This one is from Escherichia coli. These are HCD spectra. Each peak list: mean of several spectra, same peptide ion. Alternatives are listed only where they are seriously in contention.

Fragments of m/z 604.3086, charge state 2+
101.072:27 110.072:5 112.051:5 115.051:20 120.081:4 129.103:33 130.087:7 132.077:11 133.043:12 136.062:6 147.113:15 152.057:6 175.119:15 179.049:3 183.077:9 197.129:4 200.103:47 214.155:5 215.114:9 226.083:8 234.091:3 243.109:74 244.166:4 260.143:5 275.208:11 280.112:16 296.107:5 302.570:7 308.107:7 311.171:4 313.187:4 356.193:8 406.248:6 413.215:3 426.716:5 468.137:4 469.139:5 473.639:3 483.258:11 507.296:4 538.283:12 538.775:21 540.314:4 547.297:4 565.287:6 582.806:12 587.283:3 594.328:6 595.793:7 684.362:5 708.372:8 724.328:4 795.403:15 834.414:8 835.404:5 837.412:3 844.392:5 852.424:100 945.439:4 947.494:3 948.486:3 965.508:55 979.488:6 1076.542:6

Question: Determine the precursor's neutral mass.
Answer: 1206.603 Da, i.e. (m/z − 1.00728) × 2.

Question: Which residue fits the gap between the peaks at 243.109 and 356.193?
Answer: Gap of 113.084 observed, consistent with residue mass 113.084 for leucine or isoleucine (L/I).

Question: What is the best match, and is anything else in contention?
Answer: [Carbamyl]-AQLGSNSTMKK - 0.99

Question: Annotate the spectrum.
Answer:
ion	m/z
y8	852.42
b2	243.11
y9	965.51
y1-H2O	129.10
immonium Q	101.07
y10-NH3++	538.78
b1	115.05
y7	795.40
y1	147.11
y10-H2O++	538.28
y9++	483.26
y2	275.21
a2	215.11
y8-H2O	834.41
b2-NH3	226.08
b3	356.19
y6	708.37
p-NH3++	595.79
y1-NH3	130.09
y3	406.25
y5	594.33
y10-NH3	1076.54
y8-NH3	835.40
internal MK	260.14
y8++	426.72
y4	507.30
y9-H2O	947.49
b4	413.22
y9-NH3	948.49

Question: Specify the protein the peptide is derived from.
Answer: Carbamoyl phosphate synthase large chain (carB, P00968), residues 931 to 941.